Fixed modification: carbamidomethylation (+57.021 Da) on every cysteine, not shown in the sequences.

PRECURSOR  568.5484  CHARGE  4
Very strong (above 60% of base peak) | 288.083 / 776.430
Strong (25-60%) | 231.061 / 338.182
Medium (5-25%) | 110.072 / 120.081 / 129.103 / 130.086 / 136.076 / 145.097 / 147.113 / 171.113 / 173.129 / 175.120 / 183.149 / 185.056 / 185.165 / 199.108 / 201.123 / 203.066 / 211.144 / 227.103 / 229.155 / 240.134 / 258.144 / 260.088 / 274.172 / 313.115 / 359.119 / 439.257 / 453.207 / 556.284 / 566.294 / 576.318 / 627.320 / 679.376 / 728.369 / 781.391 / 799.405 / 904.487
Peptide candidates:
1. LSGDLNPLHIDPTVATASGHQK: 90%
Precursor mass error: -0.4 ppm
Neutral mass: 2270.164 Da
Annotated peaks:
imm. H	110.072
a2	173.129
y7	728.369
y1-H2O	129.103
b2	201.123
y8	799.405
internal-SGD	260.088
y5	556.284
internal-PLHID	576.318
y6	627.320
y1	147.113
y8-H2O	781.391
b3	258.144
y1-NH3	130.086
b3-H2O	240.134

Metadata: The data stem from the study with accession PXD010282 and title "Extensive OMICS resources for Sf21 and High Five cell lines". Organisms in this study: Spodoptera frugiperda and Trichoplusia ni. Sample details: strain: Sf21; material: cells; extract: tryptic peptides, high pH reversed-phase prefractionated; method: MaxQuant Andromeda peak list, HCD FTMS. Proteolysis: trypsin. The peak lists were processed by MaxQuant, which moves fragments of known charge to their 1+ m/z.